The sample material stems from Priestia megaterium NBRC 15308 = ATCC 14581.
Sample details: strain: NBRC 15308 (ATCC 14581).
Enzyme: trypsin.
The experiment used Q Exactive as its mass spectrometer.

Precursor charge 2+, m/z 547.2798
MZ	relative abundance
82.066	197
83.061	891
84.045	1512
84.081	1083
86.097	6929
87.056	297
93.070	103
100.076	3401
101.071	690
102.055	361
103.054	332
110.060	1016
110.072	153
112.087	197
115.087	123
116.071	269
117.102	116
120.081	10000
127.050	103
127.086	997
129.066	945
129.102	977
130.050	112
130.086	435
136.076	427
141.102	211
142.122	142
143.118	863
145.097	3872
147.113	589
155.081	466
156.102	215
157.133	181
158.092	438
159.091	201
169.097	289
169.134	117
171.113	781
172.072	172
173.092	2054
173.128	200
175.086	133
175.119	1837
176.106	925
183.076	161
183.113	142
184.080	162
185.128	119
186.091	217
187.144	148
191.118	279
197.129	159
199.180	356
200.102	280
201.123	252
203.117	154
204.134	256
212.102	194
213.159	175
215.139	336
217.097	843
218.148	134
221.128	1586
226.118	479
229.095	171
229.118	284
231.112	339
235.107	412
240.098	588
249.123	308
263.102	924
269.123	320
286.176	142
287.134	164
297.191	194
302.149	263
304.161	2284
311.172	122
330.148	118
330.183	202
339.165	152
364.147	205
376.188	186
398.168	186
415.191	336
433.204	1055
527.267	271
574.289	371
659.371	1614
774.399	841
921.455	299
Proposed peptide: ATFDLLEER
Certainty: 0.99
PTMs: none
Chemical formula: C48H76N12O17
Species: Priestia megaterium
Peak assignments: 175.119 = y1; 304.161 = y2; 433.204 = y3; 659.371 = y5; 774.399 = y6; 173.092 = b2; 158.092 = y1-NH3; 287.134 = y2-NH3; 415.191 = y3-H2O; 155.081 = b2-H2O; 302.149 = b3-H2O; 145.097 = a2; 201.123 = int. DL-CO; 221.128 = int. TF-CO; 229.118 = int. DL; 231.112 = int. TF-H2O; 235.107 = int. FD-CO; 249.123 = int. TF; 263.102 = int. FD; 364.147 = int. TFD; 376.188 = int. FDL; 84.045 = E-H2O immonium; 86.097 = L/I immonium; 102.055 = E immonium; 112.087 = R-NH3 immonium; 120.081 = F immonium